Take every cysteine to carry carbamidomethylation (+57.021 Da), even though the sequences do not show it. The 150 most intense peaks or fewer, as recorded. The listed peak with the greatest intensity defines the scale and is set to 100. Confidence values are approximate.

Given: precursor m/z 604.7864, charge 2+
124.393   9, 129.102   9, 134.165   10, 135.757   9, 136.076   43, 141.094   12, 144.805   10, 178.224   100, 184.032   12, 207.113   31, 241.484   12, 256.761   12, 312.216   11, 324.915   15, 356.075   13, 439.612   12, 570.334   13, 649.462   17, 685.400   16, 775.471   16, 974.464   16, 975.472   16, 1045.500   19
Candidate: YACEIVYYK
How sure: 90%
Monoisotopic mass: 1207.5583 Da | Backbone bonds with an ion: 3 of 8 | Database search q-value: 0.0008 | Source protein: Uncharacterized protein (PBANKA_1235500, A0A509ANM9) | Taxon: Plasmodium berghei
Annotated peaks: 685.400: y5 | 974.464: y7 | 1045.500: y8 | 129.102: y1-H2O | 207.113: a2 | 136.076: imm. Y | 975.472: y7 13C

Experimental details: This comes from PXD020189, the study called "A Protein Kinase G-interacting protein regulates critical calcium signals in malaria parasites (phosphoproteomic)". The biological source of the sample is Plasmodium berghei ANKA. Proteins separated by SDS-PAGE, 180-220 kDa band excised, in-gel trypsin digestion, TiO2 then Fe-NTA phosphopeptide enrichment; nanoLC C18 90 min gradient, Orbitrap Fusion Lumos DDA with HCD. For digestion, trypsin was used. Instrument = Orbitrap Fusion Lumos.